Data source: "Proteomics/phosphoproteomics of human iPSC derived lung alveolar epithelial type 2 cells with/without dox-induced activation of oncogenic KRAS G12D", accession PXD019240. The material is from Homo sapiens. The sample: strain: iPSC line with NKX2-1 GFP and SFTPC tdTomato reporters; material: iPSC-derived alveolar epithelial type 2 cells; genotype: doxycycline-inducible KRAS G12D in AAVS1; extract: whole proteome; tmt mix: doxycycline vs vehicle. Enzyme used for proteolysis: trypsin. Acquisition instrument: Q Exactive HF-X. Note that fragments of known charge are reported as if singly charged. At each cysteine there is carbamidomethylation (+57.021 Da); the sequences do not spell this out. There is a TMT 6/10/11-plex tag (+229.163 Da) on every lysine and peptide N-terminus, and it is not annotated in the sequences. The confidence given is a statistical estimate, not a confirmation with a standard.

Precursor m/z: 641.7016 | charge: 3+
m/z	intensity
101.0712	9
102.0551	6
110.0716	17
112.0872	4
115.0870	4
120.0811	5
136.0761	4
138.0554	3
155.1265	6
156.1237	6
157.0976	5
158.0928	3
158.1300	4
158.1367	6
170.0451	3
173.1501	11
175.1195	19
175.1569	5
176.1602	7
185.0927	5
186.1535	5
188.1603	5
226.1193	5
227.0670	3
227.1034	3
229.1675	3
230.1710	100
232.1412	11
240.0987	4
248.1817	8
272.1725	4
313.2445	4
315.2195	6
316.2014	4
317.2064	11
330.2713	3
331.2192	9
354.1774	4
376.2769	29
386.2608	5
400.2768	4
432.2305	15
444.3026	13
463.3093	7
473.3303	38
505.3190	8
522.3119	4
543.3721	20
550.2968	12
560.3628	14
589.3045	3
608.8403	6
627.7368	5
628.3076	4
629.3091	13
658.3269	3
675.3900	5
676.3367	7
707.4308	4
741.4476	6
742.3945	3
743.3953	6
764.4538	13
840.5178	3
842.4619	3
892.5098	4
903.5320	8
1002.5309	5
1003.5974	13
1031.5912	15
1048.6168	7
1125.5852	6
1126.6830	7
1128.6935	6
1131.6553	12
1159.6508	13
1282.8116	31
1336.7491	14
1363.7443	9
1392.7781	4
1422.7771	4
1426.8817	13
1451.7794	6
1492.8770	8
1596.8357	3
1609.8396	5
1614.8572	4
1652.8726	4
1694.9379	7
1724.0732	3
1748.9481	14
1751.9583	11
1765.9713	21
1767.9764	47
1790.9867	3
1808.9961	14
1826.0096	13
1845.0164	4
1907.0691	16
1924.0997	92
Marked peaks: y1 = 376.28, y2 = 473.33, y3 = 560.36, y4 = 707.43, y5 = 764.45, y6 = 892.51, b1 = 317.21, b2 = 432.23, b4 = 903.53, b5 = 1031.59, b6 = 1159.65, b7²⁺ = 608.84, b8 = 1363.74, y3-NH3²⁺ = 272.17, a5 = 1003.60, a6 = 1131.66, Imm-Q = 101.07, Imm-F = 120.08, cleaved tag = 230.17
Possible peptides:
  SDKNQQGFSPK: high, 99%
Calculated monoisotopic mass: 1922.0830 Da | Bond coverage: 9 of 10 | Organism: Homo sapiens